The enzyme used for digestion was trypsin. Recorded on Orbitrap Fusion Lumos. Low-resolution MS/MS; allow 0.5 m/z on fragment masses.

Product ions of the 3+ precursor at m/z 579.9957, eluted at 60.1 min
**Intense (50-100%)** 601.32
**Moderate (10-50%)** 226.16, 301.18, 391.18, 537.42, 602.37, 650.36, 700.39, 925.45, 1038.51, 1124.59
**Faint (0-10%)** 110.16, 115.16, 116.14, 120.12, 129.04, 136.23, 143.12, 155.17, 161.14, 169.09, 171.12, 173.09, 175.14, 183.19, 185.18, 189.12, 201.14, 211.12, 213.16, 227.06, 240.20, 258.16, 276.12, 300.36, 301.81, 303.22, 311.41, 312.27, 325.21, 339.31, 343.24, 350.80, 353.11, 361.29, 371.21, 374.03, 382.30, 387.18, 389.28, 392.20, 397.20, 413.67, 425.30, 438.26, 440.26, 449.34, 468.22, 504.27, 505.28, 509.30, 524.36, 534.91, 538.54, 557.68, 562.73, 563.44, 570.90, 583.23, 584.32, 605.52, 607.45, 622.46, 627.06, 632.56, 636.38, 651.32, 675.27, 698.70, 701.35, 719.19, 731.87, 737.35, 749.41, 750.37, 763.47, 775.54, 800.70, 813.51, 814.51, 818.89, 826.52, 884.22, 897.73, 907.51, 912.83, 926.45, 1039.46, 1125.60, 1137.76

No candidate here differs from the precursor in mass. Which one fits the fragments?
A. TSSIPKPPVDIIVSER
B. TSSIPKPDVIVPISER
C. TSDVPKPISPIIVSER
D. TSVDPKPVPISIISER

Answer: B
Matched b and y ion counts: 14 for A, 24 for B, 8 for C and 7 for D.

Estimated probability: 0.99
Ion assignments:
175.14 → y1
391.18 → y3
504.27 → y4
601.32 → y5
301.18 → y5^2+
700.39 → y6
350.80 → y6^2+
813.51 → y7
1124.59 → y10
562.73 → y10^2+
627.06 → y11^2+
731.87 → y13^2+
775.54 → y14^2+
189.12 → b2
826.52 → b8
925.45 → b9
1038.51 → b10
583.23 → y5-H2O
584.32 → y5-NH3
258.16 → b3-H2O
371.21 → b4-H2O
468.22 → b5-H2O
161.14 → a2
392.20 → y3 iso1
602.37 → y5 iso1
701.35 → y6 iso1
814.51 → y7 iso1
926.45 → b9 iso1
1039.46 → b10 iso1
1125.60 → y10 iso1